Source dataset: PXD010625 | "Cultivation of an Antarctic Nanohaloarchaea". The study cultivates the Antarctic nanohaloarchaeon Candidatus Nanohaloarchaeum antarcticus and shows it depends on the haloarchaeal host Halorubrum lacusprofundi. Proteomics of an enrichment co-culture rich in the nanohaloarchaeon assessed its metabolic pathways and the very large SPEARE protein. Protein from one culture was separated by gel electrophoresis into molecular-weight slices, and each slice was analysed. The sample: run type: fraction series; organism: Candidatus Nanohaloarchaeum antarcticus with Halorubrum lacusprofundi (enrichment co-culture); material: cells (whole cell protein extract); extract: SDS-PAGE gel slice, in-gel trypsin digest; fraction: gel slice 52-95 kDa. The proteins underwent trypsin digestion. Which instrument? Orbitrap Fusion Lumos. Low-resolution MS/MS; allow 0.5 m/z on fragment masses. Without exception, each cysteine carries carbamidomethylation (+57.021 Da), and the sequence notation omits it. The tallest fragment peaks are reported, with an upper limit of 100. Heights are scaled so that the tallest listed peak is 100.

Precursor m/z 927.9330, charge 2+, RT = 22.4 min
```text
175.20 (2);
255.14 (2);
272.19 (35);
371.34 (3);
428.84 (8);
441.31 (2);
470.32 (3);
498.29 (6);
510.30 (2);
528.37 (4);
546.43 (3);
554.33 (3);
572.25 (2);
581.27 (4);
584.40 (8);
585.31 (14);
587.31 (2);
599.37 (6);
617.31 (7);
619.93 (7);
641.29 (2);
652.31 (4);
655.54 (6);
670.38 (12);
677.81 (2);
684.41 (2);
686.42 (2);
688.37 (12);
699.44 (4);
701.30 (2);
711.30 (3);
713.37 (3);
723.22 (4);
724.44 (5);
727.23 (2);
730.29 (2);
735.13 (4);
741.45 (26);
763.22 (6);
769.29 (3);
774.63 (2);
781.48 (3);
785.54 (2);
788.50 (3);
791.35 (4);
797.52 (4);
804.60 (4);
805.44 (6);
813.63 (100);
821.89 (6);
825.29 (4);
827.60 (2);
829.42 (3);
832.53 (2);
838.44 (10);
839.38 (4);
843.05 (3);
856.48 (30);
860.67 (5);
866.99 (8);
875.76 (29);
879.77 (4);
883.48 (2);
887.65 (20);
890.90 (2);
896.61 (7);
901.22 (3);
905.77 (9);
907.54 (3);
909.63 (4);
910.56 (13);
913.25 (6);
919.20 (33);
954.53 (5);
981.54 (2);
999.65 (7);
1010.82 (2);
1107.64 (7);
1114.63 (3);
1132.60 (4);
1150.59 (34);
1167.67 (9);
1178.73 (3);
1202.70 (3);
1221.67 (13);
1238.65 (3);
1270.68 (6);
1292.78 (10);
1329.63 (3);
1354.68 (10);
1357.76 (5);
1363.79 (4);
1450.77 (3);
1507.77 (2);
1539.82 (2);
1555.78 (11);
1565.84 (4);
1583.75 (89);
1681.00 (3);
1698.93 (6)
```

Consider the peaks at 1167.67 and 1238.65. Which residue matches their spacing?
gap=70.98; residue=alanine (A); residue mass=71.04

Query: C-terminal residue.
It is arginine (R).

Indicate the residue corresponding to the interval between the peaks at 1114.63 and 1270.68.
The peaks are 156.05 apart, matching arginine (R) with residue mass 156.10.

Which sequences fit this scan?
GGDTGSAAAPVDDRSPEPR (0.99)

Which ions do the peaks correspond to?
175.20 is y1; 272.19 is y2; 498.29 is y4; 585.31 is y5; 741.45 is y6; 856.48 is y7; 1167.67 is y10; 584.40 is y10++; 1238.65 is y11; 619.93 is y11++; 813.63 is y16++; 617.31 is b8; 688.37 is b9; 785.54 is b10; 1114.63 is b13; 1270.68 is b14; 1357.76 is b15; 1583.75 is b17; 255.14 is y2-NH3; 724.44 is y6-NH3; 838.44 is y7-H2O; 954.53 is y8-NH3; 1150.59 is y10-NH3; 1221.67 is y11-NH3; 1292.78 is y12-NH3; 1363.79 is y13-NH3; 1450.77 is y14-NH3; 1507.77 is y15-NH3; 528.37 is b7-H2O; 599.37 is b8-H2O; 670.38 is b9-H2O; 981.54 is b12-H2O; 1329.63 is a15; 1555.78 is a17; 919.20 is precursor-H2O++

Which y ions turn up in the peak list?
y1, y2, y4, y5, y6, y7, y10, y11 and y16.

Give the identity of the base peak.
The ion y16++ accounts for m/z 813.63: the last 16 residues (TGSAAAPVDDRSPEPR), charge 2+.

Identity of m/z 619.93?
The peak at m/z 619.93 comes from y11++, that is, the last 11 residues (APVDDRSPEPR), charge 2+.